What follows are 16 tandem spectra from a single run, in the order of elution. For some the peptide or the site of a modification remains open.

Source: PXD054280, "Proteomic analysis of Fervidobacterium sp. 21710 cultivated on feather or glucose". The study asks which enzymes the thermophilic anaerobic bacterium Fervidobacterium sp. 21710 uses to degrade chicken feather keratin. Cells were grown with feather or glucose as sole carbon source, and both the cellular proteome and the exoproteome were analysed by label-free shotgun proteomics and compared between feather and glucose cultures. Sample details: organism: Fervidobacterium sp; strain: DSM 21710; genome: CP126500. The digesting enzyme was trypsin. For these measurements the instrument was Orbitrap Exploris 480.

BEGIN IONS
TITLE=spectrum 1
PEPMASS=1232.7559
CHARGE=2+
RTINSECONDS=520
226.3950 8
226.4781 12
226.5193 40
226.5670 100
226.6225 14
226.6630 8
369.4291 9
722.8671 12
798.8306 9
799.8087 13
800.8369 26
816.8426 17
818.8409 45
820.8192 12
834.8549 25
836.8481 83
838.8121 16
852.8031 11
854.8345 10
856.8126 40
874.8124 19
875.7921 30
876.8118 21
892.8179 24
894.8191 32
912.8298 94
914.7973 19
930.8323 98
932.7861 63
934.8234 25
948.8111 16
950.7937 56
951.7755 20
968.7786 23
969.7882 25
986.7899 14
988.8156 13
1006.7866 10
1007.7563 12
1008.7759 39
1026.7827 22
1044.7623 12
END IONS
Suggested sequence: unknown

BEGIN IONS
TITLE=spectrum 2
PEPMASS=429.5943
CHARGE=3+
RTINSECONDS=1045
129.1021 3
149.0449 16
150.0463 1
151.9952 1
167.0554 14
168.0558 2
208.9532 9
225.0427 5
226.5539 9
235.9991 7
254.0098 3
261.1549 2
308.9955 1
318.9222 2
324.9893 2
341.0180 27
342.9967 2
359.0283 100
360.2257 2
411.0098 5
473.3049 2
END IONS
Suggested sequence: VKKDETIIVGGK
Match confidence: 0.90
Next best: none
Molecular formula: C57H103N15O18
What each peak is: y1-H2O 129.1021; y3 261.1549; y4 360.2257; y5 473.3049

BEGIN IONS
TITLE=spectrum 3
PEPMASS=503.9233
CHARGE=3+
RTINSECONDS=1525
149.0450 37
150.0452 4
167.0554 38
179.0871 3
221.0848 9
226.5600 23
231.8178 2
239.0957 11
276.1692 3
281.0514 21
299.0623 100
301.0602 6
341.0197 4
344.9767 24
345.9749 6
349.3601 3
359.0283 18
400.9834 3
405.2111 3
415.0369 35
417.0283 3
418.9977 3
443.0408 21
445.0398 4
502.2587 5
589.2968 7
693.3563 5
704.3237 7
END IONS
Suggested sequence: SGKYVSAIDSPETR
Match confidence: 0.90
Next best: none
Molecular formula: C64H104N18O24
What each peak is: y2 276.1692; y3 405.2111; y4 502.2587; y5 589.2968; b7 693.3563; y6 704.3237

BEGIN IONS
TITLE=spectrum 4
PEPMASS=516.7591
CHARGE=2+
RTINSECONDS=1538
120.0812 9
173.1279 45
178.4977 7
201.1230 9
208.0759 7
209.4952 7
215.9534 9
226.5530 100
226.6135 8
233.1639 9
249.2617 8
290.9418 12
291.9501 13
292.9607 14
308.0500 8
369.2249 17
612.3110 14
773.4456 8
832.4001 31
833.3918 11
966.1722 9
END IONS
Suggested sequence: SLGYNEPPR
Match confidence: 0.90
Next best: none
Molecular formula: C45H69N13O15
What each peak is: a2 173.1279; b2 201.1230; y3 369.2249; y5 612.3110; y7 832.4001

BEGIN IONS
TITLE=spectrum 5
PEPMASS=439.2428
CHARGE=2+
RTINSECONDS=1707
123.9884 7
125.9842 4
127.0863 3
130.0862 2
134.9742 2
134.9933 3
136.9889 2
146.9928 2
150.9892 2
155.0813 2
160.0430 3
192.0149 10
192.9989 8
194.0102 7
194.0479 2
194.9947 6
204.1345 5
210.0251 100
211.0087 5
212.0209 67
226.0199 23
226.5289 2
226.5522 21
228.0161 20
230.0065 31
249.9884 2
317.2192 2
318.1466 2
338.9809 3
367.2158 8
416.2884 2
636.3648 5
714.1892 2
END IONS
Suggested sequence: SGPGYVIGK
Match confidence: 0.90
Next best: none
Molecular formula: C40H64N10O12
What each peak is: y1-NH3 130.0862; y2 204.1345; y3 317.2192; y7++ 367.2158; y4 416.2884

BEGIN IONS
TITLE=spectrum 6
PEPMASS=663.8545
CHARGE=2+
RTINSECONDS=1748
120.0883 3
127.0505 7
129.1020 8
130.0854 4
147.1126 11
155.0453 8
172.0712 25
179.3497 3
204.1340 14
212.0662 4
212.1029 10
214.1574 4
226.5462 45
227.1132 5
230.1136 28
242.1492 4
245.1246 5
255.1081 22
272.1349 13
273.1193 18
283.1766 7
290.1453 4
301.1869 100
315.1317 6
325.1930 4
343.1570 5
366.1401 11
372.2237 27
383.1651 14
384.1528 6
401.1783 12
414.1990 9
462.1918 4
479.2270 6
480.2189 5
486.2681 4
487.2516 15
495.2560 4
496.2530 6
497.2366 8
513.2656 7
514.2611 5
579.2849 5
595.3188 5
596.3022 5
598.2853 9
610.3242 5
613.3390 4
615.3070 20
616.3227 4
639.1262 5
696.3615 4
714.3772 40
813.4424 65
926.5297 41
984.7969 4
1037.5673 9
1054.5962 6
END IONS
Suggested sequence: GNTQIVVQDAPGK
Match confidence: 0.99
Next best: none
Molecular formula: C56H95N17O20
What each peak is: y1-H2O 129.1020; y1-NH3 130.0854; y1 147.1126; b2-NH3 155.0453; b2 172.0712; y2 204.1340; internal TQ-H2O 212.1029; internal TQ 230.1136; internal QI 242.1492; a3 245.1246; b3-H2O 255.1081; b3 273.1193; y3-H2O 283.1766; y3 301.1869; internal QDA 315.1317; y4 372.2237; b4-H2O 383.1651; b4-NH3 384.1528; b4 401.1783; internal VQDA 414.1990; a5 486.2681; y5 487.2516; b5-H2O 496.2530; b5-NH3 497.2366; b5 514.2611; b6-H2O 595.3188; b6-NH3 596.3022; y6-NH3 598.2853; y6 615.3070; y7-H2O 696.3615; y7 714.3772; y8 813.4424; y9 926.5297; y10-NH3 1037.5673; y10 1054.5962

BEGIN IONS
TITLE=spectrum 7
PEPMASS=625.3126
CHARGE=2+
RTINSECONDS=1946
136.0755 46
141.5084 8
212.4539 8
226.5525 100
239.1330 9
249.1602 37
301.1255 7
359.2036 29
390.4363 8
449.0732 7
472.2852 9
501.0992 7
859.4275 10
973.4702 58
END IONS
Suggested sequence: LYGGTGNDIPSR
Match confidence: 0.90
Next best: none
Molecular formula: C53H84N16O19
What each peak is: imm(Y) 136.0755; a2 249.1602; y3 359.2036; y4 472.2852; y8 859.4275; y10 973.4702

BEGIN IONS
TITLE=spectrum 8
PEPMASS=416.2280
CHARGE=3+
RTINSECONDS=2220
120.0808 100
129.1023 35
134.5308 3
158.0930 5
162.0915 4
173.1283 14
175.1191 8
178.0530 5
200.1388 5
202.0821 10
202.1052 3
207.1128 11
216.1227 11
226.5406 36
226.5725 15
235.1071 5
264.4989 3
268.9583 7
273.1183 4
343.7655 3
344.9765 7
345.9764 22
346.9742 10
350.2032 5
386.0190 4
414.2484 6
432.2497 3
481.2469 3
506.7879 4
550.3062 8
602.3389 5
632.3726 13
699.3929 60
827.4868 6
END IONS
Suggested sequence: FSNAKPWQIR
Match confidence: 0.99
Next best: none
Molecular formula: C58H87N17O14
What each peak is: imm(F) 120.0808; y1-NH3 158.0930; y1 175.1191; internal AK 200.1388; internal SN 202.0821; a2 207.1128; b2 235.1071; internal SNA 273.1183; y5++ 350.2032; y6++ 414.2484; y8++ 506.7879; y9++ 550.3062; y4 602.3389; y5 699.3929; y6 827.4868

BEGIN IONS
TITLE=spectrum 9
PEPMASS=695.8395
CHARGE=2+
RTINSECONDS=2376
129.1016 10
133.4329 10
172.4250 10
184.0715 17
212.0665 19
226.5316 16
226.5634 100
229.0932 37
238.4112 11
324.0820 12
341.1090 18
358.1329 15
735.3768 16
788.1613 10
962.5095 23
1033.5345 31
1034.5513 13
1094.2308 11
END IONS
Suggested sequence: NNEANLNFNNVK
Match confidence: 0.90
Next best: none
Molecular formula: C58H91N19O21
What each peak is: y1-H2O 129.1016; b2-NH3 212.0665; b2 229.0932; b3-NH3 341.1090; b3 358.1329; y6 735.3768; y8 962.5095; y9 1033.5345

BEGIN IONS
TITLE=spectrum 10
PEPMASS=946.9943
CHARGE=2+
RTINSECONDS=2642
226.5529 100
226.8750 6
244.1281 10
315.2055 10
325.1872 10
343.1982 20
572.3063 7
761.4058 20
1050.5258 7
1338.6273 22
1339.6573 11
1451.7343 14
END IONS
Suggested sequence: VGSVVLSNSSTTPTEVSTK
Match confidence: 0.90
Next best: none
Molecular formula: C79H137N21O32
What each peak is: b3 244.1281; b4-H2O 325.1872; b4 343.1982; y7 761.4058; y10 1050.5258; y13 1338.6273; y14 1451.7343

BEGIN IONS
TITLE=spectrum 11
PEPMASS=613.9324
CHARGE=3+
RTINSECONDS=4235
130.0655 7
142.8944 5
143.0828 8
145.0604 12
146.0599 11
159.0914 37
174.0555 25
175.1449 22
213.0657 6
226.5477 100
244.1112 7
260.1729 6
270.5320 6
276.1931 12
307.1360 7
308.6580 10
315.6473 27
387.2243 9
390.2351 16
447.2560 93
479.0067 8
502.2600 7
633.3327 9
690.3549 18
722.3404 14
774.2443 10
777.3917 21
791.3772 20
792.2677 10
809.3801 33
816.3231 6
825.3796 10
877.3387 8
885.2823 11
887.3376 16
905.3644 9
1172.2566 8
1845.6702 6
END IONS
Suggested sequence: unidentified

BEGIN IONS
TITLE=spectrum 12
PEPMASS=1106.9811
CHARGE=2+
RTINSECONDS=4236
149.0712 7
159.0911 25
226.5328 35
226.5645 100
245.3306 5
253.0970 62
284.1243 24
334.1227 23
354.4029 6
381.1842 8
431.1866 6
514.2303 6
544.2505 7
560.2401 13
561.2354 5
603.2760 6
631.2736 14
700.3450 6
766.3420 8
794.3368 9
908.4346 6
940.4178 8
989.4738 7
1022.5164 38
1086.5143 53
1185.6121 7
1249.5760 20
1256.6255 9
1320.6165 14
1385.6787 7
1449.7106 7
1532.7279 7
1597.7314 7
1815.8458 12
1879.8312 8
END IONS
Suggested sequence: WM[+15.9949]PGEFEAYPSTTGVYSM[+15.9949]K
Match confidence: 0.90
Next best: none
Molecular formula: C100H141N21O32S2
What each peak is: imm(W) 159.0911; internal PGE 284.1243; b2 334.1227; y3 381.1842; y4 544.2505; internal PGEFE 560.2401; internal PGEFEA 631.2736; y6 700.3450; y17++ 940.4178; y9 989.4738; y10-CH4SO 1022.5164; y10 1086.5143; y11 1249.5760; y12-CH4SO 1256.6255; y12 1320.6165; y14-CH4SO 1532.7279; y17-CH4SO 1815.8458; y17 1879.8312

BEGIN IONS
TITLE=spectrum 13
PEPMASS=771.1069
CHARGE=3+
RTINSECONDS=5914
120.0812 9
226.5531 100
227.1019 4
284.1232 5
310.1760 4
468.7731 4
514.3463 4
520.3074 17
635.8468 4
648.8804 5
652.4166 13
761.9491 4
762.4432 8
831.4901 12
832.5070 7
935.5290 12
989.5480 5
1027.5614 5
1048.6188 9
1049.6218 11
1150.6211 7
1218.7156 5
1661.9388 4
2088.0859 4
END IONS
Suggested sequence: RIPTALPEGLLGFDPTLPLYK
Match confidence: 0.90
Next best: none
Molecular formula: C110H175N25O29
What each peak is: imm(F) 120.0812; internal PEG 284.1232; y2 310.1760; y4 520.3074; b6 652.4166; y7 831.4901; b9 935.5290; b10 1048.6188; b10 isotope 1049.6218; y10 1150.6211; b12 1218.7156

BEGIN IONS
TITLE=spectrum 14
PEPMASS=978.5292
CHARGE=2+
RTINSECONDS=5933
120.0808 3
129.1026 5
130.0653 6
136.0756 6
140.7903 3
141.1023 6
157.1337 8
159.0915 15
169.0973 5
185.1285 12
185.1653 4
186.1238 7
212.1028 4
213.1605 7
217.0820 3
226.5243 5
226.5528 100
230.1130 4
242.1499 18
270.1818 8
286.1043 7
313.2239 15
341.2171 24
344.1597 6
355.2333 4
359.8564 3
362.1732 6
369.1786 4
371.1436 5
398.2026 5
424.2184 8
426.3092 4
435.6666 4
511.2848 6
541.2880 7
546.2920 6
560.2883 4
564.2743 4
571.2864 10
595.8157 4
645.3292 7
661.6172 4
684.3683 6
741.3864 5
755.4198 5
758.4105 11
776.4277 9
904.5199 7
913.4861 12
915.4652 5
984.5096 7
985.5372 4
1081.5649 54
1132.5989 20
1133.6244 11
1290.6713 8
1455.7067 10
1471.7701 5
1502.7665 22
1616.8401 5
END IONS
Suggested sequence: AIGVLPDGTPMPSIFEIAK
Match confidence: 0.90
Next best: none
Molecular formula: C90H146N20O26S
What each peak is: imm(F) 120.0808; y1-H2O 129.1026; a2 157.1337; b2 185.1285; b3 242.1499; internal IGV 270.1818; y3-H2O 313.2239; b4 341.2171; y8 904.5199; y10 1132.5989; y12 1290.6713; y14 1502.7665

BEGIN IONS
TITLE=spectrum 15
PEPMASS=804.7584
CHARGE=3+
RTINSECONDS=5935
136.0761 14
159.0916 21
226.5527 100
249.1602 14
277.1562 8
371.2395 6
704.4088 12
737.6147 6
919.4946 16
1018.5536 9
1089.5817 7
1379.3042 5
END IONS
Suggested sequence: YLISPEVTAYWAVNTGYLPVR
Match confidence: 0.90
Next best: none
Molecular formula: C115H170N26O31
What each peak is: imm(Y) 136.0761; imm(W) 159.0916; a2 249.1602; b2 277.1562; y3 371.2395; y6 704.4088; y8 919.4946; y9 1018.5536

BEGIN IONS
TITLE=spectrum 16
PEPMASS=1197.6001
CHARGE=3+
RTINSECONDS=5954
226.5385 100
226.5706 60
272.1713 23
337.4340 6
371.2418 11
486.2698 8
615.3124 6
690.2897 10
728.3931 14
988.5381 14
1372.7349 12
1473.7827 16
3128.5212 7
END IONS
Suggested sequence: EM[+15.9949]GINFVFVSAPDPLGEQGLTGAQQFILEDVPR
Match confidence: 0.90
Next best: none
Molecular formula: C161H248N40O51S
What each peak is: y2 272.1713; y3 371.2418; y4 486.2698; y5 615.3124; b6-H2O 690.2897; y6 728.3931; y8 988.5381; y12 1372.7349; y13 1473.7827